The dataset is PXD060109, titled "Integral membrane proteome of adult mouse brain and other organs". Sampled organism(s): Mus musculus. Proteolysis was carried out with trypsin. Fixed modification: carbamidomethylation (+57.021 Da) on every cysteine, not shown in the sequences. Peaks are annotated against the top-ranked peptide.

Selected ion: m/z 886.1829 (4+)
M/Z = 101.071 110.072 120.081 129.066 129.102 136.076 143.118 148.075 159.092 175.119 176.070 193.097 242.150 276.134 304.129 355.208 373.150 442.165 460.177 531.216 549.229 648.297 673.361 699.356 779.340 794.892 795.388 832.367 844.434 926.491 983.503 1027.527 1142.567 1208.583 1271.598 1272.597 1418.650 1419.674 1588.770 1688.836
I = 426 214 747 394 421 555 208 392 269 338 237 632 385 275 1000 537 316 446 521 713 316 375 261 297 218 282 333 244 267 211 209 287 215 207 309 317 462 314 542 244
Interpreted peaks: y(3) = 355.208, y(6) = 699.356, y(8) = 926.491, y(9) = 1027.527, y(10) = 1142.567, y(11) = 1271.598, y(12) = 1418.650, y(14) = 1588.770, y(14) 2+ = 794.892, y(15) 2+ = 844.434, b(1) = 176.070, b(2) = 304.129, b(5) = 549.229, b(6) = 648.297, b(7) = 779.340, y(1)-H2O = 129.102, b(3)-H2O = 373.150, b(4)-H2O = 460.177, b(5)-H2O = 531.216, b(8)-H2O = 832.367, a(1) = 148.075, a(2) = 276.134, internal LQ = 242.150, imm. Q = 101.071, imm. H = 110.072, imm. F = 120.081, imm. Y = 136.076, y(14) 2+ iso1 = 795.388, y(11) iso1 = 1272.597
Candidate: [Formyl]-FQSSAVMALQEASEAYLVGLFEDTNLCAIHAK
Confidence: 40%
Other candidates: other, 60%
Neutral mass: 3540.702 Da